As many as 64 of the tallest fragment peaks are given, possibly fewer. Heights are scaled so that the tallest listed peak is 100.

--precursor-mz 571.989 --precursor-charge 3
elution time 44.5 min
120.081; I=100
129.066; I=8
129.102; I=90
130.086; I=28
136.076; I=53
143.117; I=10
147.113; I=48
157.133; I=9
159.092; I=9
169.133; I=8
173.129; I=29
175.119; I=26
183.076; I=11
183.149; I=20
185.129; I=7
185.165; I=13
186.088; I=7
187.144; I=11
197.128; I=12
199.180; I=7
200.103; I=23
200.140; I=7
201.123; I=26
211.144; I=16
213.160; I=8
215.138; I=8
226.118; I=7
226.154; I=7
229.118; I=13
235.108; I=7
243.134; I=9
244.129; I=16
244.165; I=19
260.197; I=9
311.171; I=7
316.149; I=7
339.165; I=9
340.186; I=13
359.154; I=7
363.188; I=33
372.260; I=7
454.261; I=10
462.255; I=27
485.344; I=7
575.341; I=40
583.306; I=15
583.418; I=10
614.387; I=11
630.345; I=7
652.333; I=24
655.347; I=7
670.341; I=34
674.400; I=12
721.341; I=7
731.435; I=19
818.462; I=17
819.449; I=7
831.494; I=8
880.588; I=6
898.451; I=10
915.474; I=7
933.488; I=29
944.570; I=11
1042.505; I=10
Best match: QNLVFAGQELELKPK
Probability: 90%
Modified residues: none; Matched intensity: 30%; Bonds covered: 5 of 14; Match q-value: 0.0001; Protein: La protein 1 (LA1, Q93ZV7); Protein's organism: Arabidopsis thaliana; Neutral mass: 1712.945 Da
Peaks accounted for: F immonium = 120.081, y1-H2O = 129.102, y1 = 147.113, y1-NH3 = 130.086, y2 = 244.165, y5 = 614.387, b3-NH3 = 339.165, y2-H2O = 226.154, y3 = 372.260, y4 = 485.344
Probable second peptide in the scan: KDPLESIDSGVLVSEK, 3+, precursor 572.64. Ions: b2 = 244.129, y3 = 363.188, y4 = 462.255, y5 = 575.341, b5 = 583.306, b6 = 670.341, y8 = 818.462, b8 = 898.451, y9 = 933.488, b10 = 1042.505

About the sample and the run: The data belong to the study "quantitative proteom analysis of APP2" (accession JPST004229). This sample is of Arabidopsis thaliana origin. The protein sample was treated with trypsin for digestion. Spectra were acquired by HCD fragmentation; the instrument was Orbitrap Exploris 480.